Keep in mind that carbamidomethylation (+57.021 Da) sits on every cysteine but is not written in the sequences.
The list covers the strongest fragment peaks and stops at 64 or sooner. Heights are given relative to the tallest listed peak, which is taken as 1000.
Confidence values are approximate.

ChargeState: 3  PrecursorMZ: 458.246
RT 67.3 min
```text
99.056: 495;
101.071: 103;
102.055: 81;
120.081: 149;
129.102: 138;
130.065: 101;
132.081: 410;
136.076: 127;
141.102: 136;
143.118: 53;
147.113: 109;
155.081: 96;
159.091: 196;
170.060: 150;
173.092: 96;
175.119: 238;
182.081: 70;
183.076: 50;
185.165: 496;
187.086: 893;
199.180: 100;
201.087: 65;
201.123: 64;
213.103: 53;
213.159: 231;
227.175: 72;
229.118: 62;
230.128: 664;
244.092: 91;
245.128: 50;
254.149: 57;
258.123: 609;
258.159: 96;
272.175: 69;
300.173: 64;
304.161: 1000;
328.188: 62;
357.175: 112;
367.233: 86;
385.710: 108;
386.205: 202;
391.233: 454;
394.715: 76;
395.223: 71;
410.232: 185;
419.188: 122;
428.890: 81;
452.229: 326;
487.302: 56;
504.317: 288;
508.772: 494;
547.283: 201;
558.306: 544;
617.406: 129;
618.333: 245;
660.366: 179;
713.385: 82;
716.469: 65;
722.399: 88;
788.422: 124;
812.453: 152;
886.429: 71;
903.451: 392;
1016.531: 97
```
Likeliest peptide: AWVLDQLKDER (99%)
PTMs: none | Formula: C61H97N17O19 | Backbone bonds with an ion: 9 of 10 | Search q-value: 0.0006 | Precursor neutral mass: 1371.716 Da | Cleavage: one end was not made by the enzyme | Residues whose order the peaks leave open: A1-W2
Ion assignments: 101.071 (imm(Q)); 102.055 (imm(E)); 159.091 (imm(W)); 175.119 (y1); 185.165 (internal-VL-CO); 201.123 (internal-LD-CO); 213.159 (internal-VL); 229.118 (internal-LD); 230.128 (a2); 244.092 (internal-DQ); 258.123 (b2); 304.161 (y2); 328.188 (internal-VLD); 357.175 (internal-LDQ); 385.710 (y6-H2O 2+); 386.205 (y6-NH3 2+); 394.715 (y6 2+); 419.188 (y3); 452.229 (y7 2+); 508.772 (y8 2+); 547.283 (y4); 558.306 (y9 2+); 660.366 (y5); 788.422 (y6); 886.429 (y7-NH3); 903.451 (y7); 1016.531 (y8)

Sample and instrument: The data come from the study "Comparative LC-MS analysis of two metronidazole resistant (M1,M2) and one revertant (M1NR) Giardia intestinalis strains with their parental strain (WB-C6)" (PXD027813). Sample: Giardia lamblia ATCC 50803. The digesting enzyme was trypsin. The peptide ions were fragmented by HCD; the mass spectrometer was Q Exactive Plus.